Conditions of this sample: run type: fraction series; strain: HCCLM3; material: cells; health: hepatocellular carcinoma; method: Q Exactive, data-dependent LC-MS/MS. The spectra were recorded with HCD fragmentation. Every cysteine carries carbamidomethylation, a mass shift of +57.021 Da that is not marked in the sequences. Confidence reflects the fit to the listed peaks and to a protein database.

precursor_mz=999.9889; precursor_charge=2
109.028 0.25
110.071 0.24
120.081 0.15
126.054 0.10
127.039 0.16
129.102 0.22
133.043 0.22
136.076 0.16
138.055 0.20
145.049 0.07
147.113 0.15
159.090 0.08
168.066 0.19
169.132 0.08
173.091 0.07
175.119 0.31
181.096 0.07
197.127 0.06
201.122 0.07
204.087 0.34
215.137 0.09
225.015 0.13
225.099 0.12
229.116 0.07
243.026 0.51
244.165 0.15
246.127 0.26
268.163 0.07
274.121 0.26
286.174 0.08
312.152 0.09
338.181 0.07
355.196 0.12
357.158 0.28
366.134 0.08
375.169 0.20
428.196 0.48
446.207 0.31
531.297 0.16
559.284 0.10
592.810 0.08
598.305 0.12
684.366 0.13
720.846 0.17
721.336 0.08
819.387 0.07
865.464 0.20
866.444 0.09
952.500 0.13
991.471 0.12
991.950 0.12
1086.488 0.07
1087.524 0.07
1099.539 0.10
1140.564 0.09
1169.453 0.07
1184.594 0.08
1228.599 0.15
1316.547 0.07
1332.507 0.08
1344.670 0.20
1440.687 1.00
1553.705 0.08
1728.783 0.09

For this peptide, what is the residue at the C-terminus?
That is arginine (R).

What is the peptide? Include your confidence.
CLTALPDEFSPAVSQAHR
Certainty: 0.99

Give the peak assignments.
- 110.071: imm(H)
- 120.081: imm(F)
- 133.043: a1
- 173.091: int TA
- 175.119: y1
- 197.127: int LT-H2O
- 215.137: int LT
- 246.127: a2
- 268.163: int PAV
- 274.121: b2
- 286.174: int LTA
- 355.196: int SPAV
- 357.158: b3-H2O
- 375.169: b3
- 428.196: b4-H2O
- 446.207: b4
- 598.305: y5
- 720.846: y13^2+
- 865.464: y8
- 952.500: y9
- 991.471: precursor-NH3^2+
- 1228.599: y11
- 1440.687: y13